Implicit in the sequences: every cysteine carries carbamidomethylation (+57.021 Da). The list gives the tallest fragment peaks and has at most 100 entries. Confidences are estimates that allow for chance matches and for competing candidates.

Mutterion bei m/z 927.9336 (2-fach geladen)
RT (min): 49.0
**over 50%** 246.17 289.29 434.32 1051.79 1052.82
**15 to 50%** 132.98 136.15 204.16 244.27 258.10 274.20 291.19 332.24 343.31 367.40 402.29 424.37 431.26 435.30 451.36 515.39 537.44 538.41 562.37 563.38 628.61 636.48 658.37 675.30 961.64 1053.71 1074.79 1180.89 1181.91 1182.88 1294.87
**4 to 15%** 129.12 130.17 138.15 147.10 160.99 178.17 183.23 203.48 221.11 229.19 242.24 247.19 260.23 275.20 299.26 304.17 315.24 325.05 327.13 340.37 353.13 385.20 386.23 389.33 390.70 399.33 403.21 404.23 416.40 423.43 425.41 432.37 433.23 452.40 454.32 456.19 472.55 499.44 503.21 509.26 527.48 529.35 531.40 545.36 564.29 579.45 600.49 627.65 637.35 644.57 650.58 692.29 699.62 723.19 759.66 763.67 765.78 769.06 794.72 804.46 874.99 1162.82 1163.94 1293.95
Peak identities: y_1 +K = 147.10; y_2 +G = 204.16; y_3 +Y = 367.40; y_4 +G = 424.37; y_5 +L = 537.44; y_6 +V = 636.48; y_8 +SA = 794.72; y_10 +PC = 1051.79; y_11 +E = 1180.89; y_12 +I = 1293.95; b_2 +CL = 274.20; b_3 +C = 434.32; b_4 +Q = 562.37; b_5 +I = 675.30; b_6 +E = 804.46; b_3-18 = 416.40; b_4-17 = 545.36; b_5-17 = 658.37; a_1 = 132.98; a_2 = 246.17; imm Y = 136.15; y_4 isotope = 425.41; y_5 isotope = 538.41; y_10 isotope = 1052.82; y_11 isotope = 1181.91
Candidate sequences: {"CLCQIEPCSAVLGYGK": 0.99}
Modifications: only the fixed ones
Elemental formula: C78H127N21O25S3
Mass error: +2.8 ppm
Cleavages seen: 12 of 15
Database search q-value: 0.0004
Neutral mass: 1853.853 Da

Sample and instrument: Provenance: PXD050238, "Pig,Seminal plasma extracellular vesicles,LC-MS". In terms of species, the sample is from Sus scrofa domesticus. Peptides were produced with trypsin as the protease. These are HCD spectra acquired on Orbitrap Fusion. Low-resolution MS/MS; allow 0.5 m/z on fragment masses.